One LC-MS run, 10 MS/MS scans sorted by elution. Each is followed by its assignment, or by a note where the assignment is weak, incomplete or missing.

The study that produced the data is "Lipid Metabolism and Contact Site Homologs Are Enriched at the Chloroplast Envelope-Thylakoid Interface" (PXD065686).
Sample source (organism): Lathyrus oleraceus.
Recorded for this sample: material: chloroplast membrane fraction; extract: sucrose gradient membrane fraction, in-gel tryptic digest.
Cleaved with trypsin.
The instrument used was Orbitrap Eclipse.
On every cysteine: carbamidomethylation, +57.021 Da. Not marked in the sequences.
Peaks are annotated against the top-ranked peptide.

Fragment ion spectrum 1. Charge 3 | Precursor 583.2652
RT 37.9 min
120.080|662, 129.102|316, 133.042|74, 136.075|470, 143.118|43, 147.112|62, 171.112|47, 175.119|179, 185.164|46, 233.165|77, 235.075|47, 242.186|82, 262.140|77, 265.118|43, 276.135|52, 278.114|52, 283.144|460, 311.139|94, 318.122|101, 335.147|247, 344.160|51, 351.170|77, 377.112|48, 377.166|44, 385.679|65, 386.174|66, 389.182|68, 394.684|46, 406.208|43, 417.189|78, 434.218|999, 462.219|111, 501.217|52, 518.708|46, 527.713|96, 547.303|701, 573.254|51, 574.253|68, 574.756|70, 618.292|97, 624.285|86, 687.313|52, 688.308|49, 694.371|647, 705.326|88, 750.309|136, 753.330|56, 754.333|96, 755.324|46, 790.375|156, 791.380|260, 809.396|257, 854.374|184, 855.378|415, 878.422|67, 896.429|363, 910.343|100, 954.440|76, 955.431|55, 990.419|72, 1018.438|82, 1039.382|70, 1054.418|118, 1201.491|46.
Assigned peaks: y3 434.218, y4 547.303, immonium F 120.080, y5 694.371, y7 896.429, y6-H2O 791.380, y6 809.396, y2 335.147, y1 175.119, b9 1054.418, y2-NH3 318.122, b5 618.292, b9²⁺ 527.713, b6 705.326, b2 242.186, y3-NH3 417.189, immonium C(cam) 133.042, b9-CH4SO 990.419, y7-H2O 878.422, b6-H2O 687.313, b6-H2O²⁺ 344.160, internal M[Oxidation]ND 377.112, internal SM[Oxidation] 235.075, b9-H2O²⁺ 518.708, b10 1201.491
Putative IDs: {"LKM[Oxidation]NDSM[Oxidation]SDFIVCR": 0.99}
Monoisotopic mass: 1746.7739 Da
Share of listed intensity explained: 57%
Cleavages seen: 10 of 13
Stretches of unproven order: L1-K2, M3-D5
Further peaks fit a co-eluting peptide: YNGVFQECCQAEDK (3+, m/z 583.24): y1 147.112, y2 262.140, b2 278.114, y4 462.219, y6 750.309, y7 910.343, y8 1039.382

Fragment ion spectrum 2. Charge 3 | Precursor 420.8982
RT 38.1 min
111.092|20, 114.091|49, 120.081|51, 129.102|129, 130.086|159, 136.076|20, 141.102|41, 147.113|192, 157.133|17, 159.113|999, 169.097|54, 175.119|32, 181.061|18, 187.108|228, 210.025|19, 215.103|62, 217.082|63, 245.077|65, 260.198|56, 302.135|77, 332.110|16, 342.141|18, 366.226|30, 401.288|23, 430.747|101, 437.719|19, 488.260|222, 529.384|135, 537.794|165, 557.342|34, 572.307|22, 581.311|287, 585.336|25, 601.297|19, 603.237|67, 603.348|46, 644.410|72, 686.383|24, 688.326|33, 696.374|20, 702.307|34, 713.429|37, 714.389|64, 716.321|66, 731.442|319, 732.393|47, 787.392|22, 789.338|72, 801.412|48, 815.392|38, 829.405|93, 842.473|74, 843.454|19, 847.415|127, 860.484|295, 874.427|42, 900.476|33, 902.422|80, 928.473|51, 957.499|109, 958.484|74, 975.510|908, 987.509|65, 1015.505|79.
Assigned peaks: a2 159.113, y8 975.510, y6 731.442, y7 860.484, y10²⁺ 581.311, b2 187.108, y8²⁺ 488.260, y1 147.113, y9²⁺ 537.794, y1-NH3 130.086, y4 529.384, y1-H2O 129.102, y8-H2O 957.499, y7²⁺ 430.747, internal SVD 302.135, y8-NH3 958.484, y7-H2O 842.473, y5 644.410, internal DE 245.077, internal ES 217.082, internal VD 215.103, y2 260.198, b2-H2O 169.097, y6-H2O 713.429, y6²⁺ 366.226, y10-H2O²⁺ 572.307, y7-NH3 843.454, internal DES 332.110
Putative IDs: {"VSVDESDRLLK": 0.85, "VSVDESDRLIK": 0.15}
I/L variants: identical fragment masses.
Monoisotopic mass: 1259.6721 Da
Share of listed intensity explained: 76%
Cleavages seen: 9 of 10
Stretches of unproven order: R8-L9

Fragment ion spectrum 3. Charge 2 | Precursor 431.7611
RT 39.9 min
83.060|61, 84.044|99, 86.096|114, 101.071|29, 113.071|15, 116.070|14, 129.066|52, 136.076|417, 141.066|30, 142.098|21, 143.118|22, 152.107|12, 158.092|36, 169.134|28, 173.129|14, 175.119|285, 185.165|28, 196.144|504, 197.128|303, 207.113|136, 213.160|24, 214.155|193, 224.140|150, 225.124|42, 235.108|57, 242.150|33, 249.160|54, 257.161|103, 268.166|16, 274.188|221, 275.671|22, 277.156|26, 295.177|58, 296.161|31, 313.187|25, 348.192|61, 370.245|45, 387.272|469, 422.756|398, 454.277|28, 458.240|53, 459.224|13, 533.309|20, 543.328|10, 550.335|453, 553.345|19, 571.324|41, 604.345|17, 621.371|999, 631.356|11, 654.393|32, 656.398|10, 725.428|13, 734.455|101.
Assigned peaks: y5 621.371, y3 387.272, y4 550.335, immonium Y 136.076, p-H2O²⁺ 422.756, y1 175.119, y2 274.188, a2 214.155, b2-H2O 224.140, internal AY-CO 207.113, immonium L/I 86.096, y2-NH3 257.161, y6 734.455, immonium Q-NH3 84.044, internal LAY 348.192, b3-H2O 295.177, internal AY 235.108, internal YI-CO 249.160, b4-H2O 458.240, y3-NH3 370.245, b2-NH3 225.124, b5-H2O 571.324, y1-NH3 158.092, b2 242.150, b3-NH3 296.161, a1 101.071, internal IV-CO 185.165, internal YI 277.156, b3 313.187, internal IV 213.160, y4²⁺ 275.671, y4-NH3 533.309, y5-NH3 604.345, b4-NH3 459.224
Putative IDs: {"QLAYIVR": 0.99}
Monoisotopic mass: 861.5072 Da
Share of listed intensity explained: 80%
Cleavages seen: 6 of 6
Stretches of unproven order: none

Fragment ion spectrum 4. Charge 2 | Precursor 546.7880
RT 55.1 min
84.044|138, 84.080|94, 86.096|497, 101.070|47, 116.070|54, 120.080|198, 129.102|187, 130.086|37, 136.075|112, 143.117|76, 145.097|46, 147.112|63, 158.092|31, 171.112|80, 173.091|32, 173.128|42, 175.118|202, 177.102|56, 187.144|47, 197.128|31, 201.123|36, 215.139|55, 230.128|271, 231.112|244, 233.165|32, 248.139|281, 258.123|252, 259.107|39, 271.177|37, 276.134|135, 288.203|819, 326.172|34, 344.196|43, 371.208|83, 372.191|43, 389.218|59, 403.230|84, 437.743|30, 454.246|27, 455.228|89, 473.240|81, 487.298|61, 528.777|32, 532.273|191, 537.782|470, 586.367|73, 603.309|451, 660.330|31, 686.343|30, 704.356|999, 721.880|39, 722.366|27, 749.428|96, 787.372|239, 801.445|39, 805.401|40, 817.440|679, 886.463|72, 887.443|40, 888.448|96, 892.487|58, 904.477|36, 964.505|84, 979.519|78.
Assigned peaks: y6 704.356, y2 288.203, y7 817.440, immonium L/I 86.096, p-H2O²⁺ 537.782, y5 603.309, a2 248.139, b2-H2O 258.123, y1 175.118, immonium F 120.080, y4 532.273, immonium E-H2O 84.044, b2 276.134, y3 403.230, y8 964.505, b3-H2O 371.208, b4-NH3 473.240, b3 389.218, internal IT 215.139, internal IT-CO 187.144, a1 101.070, internal TA-CO 145.097, b3-NH3 372.191, b2-NH3 259.107, y2-NH3 271.177, internal TA 173.091, internal IT-H2O 197.128, y1-NH3 158.092, y6-H2O 686.343
Putative IDs: {"QFITAEDLR": 0.99}
Monoisotopic mass: 1091.5611 Da
Share of listed intensity explained: 70%
Cleavages seen: 8 of 8
Stretches of unproven order: none

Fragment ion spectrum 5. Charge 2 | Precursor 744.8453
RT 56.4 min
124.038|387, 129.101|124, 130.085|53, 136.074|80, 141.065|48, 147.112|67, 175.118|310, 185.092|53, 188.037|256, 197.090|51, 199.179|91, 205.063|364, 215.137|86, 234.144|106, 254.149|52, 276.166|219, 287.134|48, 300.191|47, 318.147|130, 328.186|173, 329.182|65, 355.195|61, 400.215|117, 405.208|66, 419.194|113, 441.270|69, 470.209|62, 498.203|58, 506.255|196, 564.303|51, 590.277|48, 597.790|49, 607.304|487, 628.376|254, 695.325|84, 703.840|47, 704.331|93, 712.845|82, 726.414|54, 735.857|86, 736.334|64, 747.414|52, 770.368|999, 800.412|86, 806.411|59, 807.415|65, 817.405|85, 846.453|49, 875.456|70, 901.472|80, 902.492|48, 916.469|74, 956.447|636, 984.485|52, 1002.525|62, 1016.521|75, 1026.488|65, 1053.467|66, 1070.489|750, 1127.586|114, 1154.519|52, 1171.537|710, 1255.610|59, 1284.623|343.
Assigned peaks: y6 770.368, y8 1070.489, y9 1171.537, y7 956.447, y5 607.304, b2 205.063, y10 1284.623, y1 175.118, y2 276.166, y4 506.255, b3 318.147, b4 419.194, internal LT 215.137, p-CH4SO²⁺ 712.845, immonium Y 136.074, y3 405.208, y8-NH3 1053.467, internal LTN 329.182, p-NH3²⁺ 736.334, y7-NH3²⁺ 470.209, b4-CH4SO 355.195, b3-CH4SO 254.149, y9-NH3 1154.519, b2-CH4SO 141.065, y5-NH3 590.277
Putative IDs: {"GM[Oxidation]LTNWYTTETR": 0.99}
Monoisotopic mass: 1487.6715 Da
Share of listed intensity explained: 63%
Cleavages seen: 10 of 11
Stretches of unproven order: G1-M2

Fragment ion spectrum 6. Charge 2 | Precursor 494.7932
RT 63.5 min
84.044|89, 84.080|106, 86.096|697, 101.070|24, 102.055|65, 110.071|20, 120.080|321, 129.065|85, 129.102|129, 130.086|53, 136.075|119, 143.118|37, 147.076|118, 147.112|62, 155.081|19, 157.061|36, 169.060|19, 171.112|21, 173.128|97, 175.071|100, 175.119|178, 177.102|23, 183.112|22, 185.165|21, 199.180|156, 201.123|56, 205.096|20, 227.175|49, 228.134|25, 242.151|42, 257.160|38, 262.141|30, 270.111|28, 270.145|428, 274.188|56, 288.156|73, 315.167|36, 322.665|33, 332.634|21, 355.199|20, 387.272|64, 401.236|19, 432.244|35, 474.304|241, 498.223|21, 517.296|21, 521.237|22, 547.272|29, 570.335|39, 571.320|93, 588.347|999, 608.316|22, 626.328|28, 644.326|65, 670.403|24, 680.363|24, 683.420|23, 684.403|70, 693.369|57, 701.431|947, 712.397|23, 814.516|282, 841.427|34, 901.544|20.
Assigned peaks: y5 588.347, y6 701.431, immonium L/I 86.096, b3-H2O 270.145, y7 814.516, y4 474.304, y1 175.119, internal LL-CO 199.180, a2 147.076, b2 175.071, internal SL-CO 173.128, y5-NH3 571.320, b3 288.156, y6-NH3 684.403, y3 387.272, internal SL 201.123, y2 274.188, internal LL 227.175, y5-H2O 570.335, y2-NH3 257.160, internal LNS 315.167, b2-H2O 157.061, internal LN 228.134, y6-H2O 683.420, internal SL-H2O 183.112, y8 901.544, b4 401.236
Putative IDs: {"SSLLNSIVR": 0.80, "SSLINSLVR": 0.15}
I/L variants: identical fragment masses.

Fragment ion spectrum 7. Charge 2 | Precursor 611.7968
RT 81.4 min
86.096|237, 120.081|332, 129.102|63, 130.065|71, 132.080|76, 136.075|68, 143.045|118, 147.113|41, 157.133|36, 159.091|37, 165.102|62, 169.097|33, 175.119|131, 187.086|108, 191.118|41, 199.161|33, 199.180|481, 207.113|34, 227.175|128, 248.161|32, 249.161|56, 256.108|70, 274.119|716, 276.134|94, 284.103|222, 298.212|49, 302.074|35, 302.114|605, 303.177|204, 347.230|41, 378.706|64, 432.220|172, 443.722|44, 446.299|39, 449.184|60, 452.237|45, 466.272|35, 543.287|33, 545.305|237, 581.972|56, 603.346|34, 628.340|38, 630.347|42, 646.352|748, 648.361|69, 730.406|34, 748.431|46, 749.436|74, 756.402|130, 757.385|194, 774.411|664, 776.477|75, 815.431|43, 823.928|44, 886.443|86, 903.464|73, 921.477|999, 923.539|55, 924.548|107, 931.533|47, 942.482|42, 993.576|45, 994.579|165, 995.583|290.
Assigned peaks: y7 921.477, y5 646.352, a2 274.119, y6 774.411, b2 302.114, immonium F 120.081, y4 545.305, immonium L/I 86.096, b2-H2O 284.103, y2 303.177, y6-NH3 757.385, y3 432.220, y1 175.119, y6-H2O 756.402, internal FQ 276.134, y7-H2O 903.464, y6-H2O²⁺ 378.706, b3 449.184, y7-H2O²⁺ 452.237, y5-H2O 628.340, immonium W 159.091
Putative IDs: {"DWFQTLEQR": 0.99}
Monoisotopic mass: 1221.5778 Da
Share of listed intensity explained: 65%
Cleavages seen: 7 of 8
Stretches of unproven order: D1-W2

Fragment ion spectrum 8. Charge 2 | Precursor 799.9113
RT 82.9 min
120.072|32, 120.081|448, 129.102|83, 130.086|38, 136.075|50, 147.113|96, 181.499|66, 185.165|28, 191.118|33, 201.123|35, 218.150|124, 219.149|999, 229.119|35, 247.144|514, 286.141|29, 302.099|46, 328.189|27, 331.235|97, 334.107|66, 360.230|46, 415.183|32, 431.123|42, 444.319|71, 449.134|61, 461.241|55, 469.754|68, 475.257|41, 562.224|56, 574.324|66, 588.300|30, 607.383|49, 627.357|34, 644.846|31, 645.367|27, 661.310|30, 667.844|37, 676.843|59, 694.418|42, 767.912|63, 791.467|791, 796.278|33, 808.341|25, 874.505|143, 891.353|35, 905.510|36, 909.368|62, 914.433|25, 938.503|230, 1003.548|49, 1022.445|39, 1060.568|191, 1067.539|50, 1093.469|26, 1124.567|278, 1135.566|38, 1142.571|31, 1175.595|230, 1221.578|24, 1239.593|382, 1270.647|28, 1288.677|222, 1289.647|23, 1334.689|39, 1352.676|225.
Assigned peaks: a2 219.149, y7 791.467, b2 247.144, immonium F 120.081, y11 1239.593, y10 1124.567, y11-CH4SO 1175.595, y8 938.503, y12 1352.676, y12-CH4SO 1288.677, y10-CH4SO 1060.568, y8-CH4SO 874.505, y2 218.150, y3 331.235, y1 147.113, y1-H2O 129.102, y4 444.319, y8²⁺ 469.754, internal GEM[Oxidation] 334.107, internal PSYLL 574.324, p-CH4SO²⁺ 767.912, internal DGEM[Oxidation] 449.134, y12²⁺ 676.843, y8-NH3²⁺ 461.241, immonium Y 136.075, y9 1067.539, y5 607.383, y9-CH4SO 1003.548, internal DGE 302.099, b3 360.230, y6 694.418, b4 475.257, y1-NH3 130.086, y12-H2O²⁺ 667.844, internal LD 229.119, y2-NH3 201.123, internal LDGE 415.183, y12-CH4SO²⁺ 644.846, internal LDG 286.141, internal VLD 328.189, y11-H2O 1221.578
Putative IDs: {"FVLDGEM[Oxidation]PSYLLAK": 0.99}
Monoisotopic mass: 1597.8062 Da
Share of listed intensity explained: 88%
Cleavages seen: 12 of 13
Stretches of unproven order: F1-V2

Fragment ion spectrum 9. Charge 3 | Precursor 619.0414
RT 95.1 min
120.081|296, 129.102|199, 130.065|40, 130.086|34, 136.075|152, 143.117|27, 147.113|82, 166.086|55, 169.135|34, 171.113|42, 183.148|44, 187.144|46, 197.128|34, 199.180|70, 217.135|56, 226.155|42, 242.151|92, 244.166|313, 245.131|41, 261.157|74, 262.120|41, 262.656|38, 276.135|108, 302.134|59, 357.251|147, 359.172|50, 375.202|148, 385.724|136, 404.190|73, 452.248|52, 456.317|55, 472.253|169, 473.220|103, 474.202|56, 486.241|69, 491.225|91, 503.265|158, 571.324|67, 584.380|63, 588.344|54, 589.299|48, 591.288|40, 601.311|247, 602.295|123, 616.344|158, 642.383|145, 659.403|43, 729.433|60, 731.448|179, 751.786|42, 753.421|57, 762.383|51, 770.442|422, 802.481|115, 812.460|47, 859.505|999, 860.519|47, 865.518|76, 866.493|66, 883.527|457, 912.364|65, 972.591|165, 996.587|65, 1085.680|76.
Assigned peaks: y8 859.505, b8 883.527, b7 770.442, y2 244.166, immonium F 120.081, y1-H2O 129.102, y6 731.448, y9 972.591, internal FQV 375.202, y3 357.251, b6 642.383, b7²⁺ 385.724, y7 802.481, internal FQ 276.135, internal LQ 242.151, y1 147.113, b8-H2O 865.518, y10 1085.680, b8-NH3 866.493, y5 584.380, internal TEA 302.134, b7-NH3 753.421, y4 456.317, y2-H2O 226.155, internal IG 171.113, y1-NH3 130.086, internal IG-CO 143.117
Putative IDs: {"VKTEALQLIGAFQVLPK": 0.99}
Monoisotopic mass: 1854.0979 Da
Share of listed intensity explained: 63%
Cleavages seen: 11 of 16
Stretches of unproven order: V1-L6

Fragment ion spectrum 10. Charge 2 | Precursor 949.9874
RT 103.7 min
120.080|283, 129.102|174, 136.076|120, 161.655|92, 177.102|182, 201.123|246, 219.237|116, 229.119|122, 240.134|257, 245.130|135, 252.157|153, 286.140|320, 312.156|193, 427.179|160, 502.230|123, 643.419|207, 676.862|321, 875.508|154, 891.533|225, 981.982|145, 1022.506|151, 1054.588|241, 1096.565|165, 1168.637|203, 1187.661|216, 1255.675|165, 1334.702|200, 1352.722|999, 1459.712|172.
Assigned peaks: y13 1352.722, y13²⁺ 676.862, b3 286.140, immonium F 120.080, a2 201.123, y10 1054.588, y9 891.533, y7 643.419, y11 1168.637, y13-H2O 1334.702, y1-H2O 129.102, y12 1255.675, b2 229.119, immonium Y 136.076
Putative IDs: {"DLGFNPSNYTFGAALIAK": 0.90}
Monoisotopic mass: 1897.9574 Da
Share of listed intensity explained: 61%
Cleavages seen: 8 of 17
Stretches of unproven order: D1-L2, F4-N5, T10-F11, G12-K18